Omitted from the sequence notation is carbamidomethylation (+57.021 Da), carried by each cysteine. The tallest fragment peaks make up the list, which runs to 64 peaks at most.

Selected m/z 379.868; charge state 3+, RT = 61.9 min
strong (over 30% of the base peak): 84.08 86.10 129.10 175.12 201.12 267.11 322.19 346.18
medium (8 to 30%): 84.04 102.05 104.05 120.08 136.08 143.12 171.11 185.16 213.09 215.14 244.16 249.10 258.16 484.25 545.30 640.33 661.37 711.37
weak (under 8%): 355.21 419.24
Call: TPDIAGVEHAK (prob. 0.90)
Modified residues: none; Chemical formula: C49H80N14O17; Theoretical neutral mass: 1136.5826 Da; Bonds covered: 5 of 10; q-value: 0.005; Species: Pseudomonas putida
What each peak is:
- y3 +HAK, 355.21
- y4 +E, 484.25
- y6 +GV, 640.33
- y7 +A, 711.37
- y10 3+ +PDI, 346.18
- y1-H2O, 129.10
- y2-NH3, 201.12
- a2, 171.11
- imm. E-H2O, 84.04
- imm. K-NH3, 84.08
- imm. L/I, 86.10
- imm. E, 102.05

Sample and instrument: The sample material stems from Pseudomonas putida KT2440. Sample details: strain: PaW85 (KT2440 isogenic); material: whole cells; genotype: truA deletion; medium: M9 glucose + casamino acids; time: mid-log phase. Peptides were generated by digestion with trypsin. The experiment used LTQ Orbitrap XL as its mass spectrometer.